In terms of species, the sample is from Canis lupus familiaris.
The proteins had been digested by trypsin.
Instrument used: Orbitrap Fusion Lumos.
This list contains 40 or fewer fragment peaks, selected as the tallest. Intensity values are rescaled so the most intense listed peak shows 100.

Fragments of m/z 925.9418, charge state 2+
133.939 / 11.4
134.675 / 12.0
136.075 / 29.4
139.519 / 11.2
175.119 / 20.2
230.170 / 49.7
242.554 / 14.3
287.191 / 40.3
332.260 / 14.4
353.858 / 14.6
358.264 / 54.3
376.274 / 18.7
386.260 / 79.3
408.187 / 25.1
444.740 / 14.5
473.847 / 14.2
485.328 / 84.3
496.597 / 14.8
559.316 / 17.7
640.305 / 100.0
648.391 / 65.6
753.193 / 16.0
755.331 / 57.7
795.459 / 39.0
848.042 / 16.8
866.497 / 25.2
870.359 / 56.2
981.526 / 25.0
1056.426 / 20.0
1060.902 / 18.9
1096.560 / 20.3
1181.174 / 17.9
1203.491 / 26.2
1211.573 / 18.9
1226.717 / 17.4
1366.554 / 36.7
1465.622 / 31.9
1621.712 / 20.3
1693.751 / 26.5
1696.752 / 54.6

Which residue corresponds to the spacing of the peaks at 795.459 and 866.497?
That is a gap of 71.038, so it matches alanine (A) (residue mass 71.037).

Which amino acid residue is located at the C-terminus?
R = arginine.

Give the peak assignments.
640.31 y5
485.33 b3
386.26 b2
648.39 b4
755.33 y6
870.36 y7
358.26 a2
230.17 tag ion
287.19 b1
795.46 b5
1366.55 y11
1465.62 y12
136.08 immonium Y
1203.49 y10
866.50 b6
408.19 y3-17
981.53 b7
1096.56 b8
175.12 y1
1056.43 y9
1211.57 b9

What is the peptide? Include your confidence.
#1 [TMT6plex]-GVVYFADDDNTYSR: 99%

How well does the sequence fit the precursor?
The m/z should be 925.9416 in theory, so the error is +0.3 ppm.